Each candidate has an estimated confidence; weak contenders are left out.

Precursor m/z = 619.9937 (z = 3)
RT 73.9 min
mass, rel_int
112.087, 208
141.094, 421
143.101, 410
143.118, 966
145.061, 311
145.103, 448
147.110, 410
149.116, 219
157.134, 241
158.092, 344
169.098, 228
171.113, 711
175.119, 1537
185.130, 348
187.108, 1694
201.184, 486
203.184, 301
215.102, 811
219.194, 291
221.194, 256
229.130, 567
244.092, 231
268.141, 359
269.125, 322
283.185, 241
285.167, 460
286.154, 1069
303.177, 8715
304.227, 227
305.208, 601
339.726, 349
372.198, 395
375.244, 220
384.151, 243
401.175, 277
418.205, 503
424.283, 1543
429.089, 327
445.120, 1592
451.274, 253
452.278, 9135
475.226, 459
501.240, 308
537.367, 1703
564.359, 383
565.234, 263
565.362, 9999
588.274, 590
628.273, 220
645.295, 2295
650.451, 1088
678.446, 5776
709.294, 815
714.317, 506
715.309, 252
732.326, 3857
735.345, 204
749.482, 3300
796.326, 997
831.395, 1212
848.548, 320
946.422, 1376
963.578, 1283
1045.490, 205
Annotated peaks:
175.119,y1
303.177,y2
418.205,y3
565.234,y4
709.294,y6
796.326,y7
452.278,b1
565.362,b2
678.446,b3
749.482,b4
848.548,b5
963.578,b6
158.092,y1-NH3
285.167,y2-H2O
286.154,y2-NH3
401.175,y3-NH3
501.240,y4-CH4SO
588.274,y5-CH4SO
645.295,y6-CH4SO
732.326,y7-CH4SO
831.395,y8-CH4SO
946.422,y9-CH4SO
1045.490,y10-CH4SO
424.283,a1
537.367,a2
650.451,a3
143.118,internal AV-CO
145.061,internal SG
157.134,internal LA-CO
169.098,internal VS-H2O
171.113,internal AV
185.130,internal LA
187.108,internal VS
215.102,internal VD
244.092,internal DQ
112.087,imm. R-NH3
305.208,tag ion
Proposed peptide: [iTRAQ8plex]-FLLAVDVSGSM[Oxidation]DQR - 99%
Chemical formula: C73[13C]7H132N21[15N]O26S; Calculated monoisotopic mass: 1856.9609 Da; Precursor mass error: -0.9 ppm; Explained intensity: 86%; Observed mass: 1856.959 Da; Stretches of unproven order: G9-S10

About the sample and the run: The specimen is from Rattus rattus. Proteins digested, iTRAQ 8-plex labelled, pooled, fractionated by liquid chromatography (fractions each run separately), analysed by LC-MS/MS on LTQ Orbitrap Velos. The sample: material: INS-1E insulinoma cells; strain: INS-1E. enzyme=trypsin. The instrument was LTQ Orbitrap Velos, and the fragmentation method was HCD.